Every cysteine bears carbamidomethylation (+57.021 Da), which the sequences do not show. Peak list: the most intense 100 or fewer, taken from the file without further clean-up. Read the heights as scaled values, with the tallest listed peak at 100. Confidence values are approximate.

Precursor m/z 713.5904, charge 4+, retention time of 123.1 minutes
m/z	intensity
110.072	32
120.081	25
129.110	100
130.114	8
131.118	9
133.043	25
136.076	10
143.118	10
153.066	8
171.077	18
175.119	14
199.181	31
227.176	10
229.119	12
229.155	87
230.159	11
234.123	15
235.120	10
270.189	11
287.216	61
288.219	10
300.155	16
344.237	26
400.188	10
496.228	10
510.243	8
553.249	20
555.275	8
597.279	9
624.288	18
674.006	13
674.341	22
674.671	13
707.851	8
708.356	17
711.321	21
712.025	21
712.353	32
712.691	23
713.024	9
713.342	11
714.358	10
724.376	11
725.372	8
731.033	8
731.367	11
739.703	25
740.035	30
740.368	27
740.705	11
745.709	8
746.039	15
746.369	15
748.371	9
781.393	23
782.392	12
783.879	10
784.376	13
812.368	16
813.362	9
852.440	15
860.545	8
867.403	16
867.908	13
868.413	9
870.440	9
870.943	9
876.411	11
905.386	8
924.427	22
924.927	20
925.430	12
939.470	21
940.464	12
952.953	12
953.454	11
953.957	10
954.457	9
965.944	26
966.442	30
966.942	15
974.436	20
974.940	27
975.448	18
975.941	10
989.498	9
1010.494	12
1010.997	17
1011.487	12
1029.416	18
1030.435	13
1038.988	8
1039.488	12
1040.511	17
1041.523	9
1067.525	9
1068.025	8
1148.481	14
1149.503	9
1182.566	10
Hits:
  IINFDTSLPTSHTYLGADMEEFHGR (prob. 0.90)
PTMs: none
Elemental formula: C126H187N33O41S
Calculated monoisotopic mass: 2850.3283 Da
Error: +1.5 ppm
Explained intensity: 14%
Measured neutral mass: 2850.332 Da
Assignments: 110.072 is imm(H), 199.181 is a2, 974.940 is y17++ M+1, 120.081 is imm(F), 974.436 is y17++, 975.448 is y17++ M+2, 852.440 is b15++, 1148.481 is y10, 175.119 is y1, 1039.488 is b19++, 227.176 is b2, 136.076 is imm(Y), 905.386 is y7

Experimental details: Species: Homo sapiens. Digested with trypsin. Precursors were fragmented using HCD; instrument: Q Exactive HF.